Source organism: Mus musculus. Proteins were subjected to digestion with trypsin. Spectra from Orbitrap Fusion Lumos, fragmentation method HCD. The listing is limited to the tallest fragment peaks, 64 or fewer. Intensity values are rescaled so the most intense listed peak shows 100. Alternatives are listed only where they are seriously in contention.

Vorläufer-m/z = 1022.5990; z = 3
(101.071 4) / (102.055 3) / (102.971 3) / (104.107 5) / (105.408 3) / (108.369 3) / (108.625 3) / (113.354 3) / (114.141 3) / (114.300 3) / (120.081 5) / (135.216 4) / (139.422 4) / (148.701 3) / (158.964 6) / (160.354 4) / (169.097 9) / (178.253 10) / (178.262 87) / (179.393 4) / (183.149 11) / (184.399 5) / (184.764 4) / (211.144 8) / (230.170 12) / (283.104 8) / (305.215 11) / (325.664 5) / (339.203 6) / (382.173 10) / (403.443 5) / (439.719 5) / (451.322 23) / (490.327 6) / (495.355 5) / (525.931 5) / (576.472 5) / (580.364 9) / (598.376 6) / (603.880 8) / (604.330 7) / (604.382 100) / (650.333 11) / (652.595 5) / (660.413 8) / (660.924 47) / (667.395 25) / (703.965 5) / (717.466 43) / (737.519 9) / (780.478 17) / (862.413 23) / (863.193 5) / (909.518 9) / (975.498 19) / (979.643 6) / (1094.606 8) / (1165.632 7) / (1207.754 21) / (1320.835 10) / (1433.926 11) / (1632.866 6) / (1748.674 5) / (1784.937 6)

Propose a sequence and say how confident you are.
[TMTpro]-K[TMTpro]LELDILPLQEANAELSEK[TMTpro]
Certainty: high
Lower-ranked matches: n/a

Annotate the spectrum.
- 101.07: immonium Q
- 102.06: immonium E
- 183.15: internal-LP-CO
- 211.14: internal-LP
- 305.22: tag ion
- 339.20: internal-PLQ
- 451.32: y1
- 490.33: b3++
- 580.36: y2
- 604.38: b5++
- 660.92: b6++
- 667.40: y3
- 717.47: b7++
- 737.52: b1
- 780.48: y4
- 909.52: y5
- 979.64: b3
- 1094.61: y7
- 1165.63: y8
- 1207.75: b5
- 1320.84: b6
- 1433.93: b7
- 1632.87: y12

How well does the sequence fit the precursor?
Calculation gives m/z 1022.6020, hence an error of -2.9 ppm.

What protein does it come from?
Nucleoprotein TPR (Tpr, F6ZDS4), residues 1373 to 1391.

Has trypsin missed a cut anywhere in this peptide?
Total missed: 1 (after K1).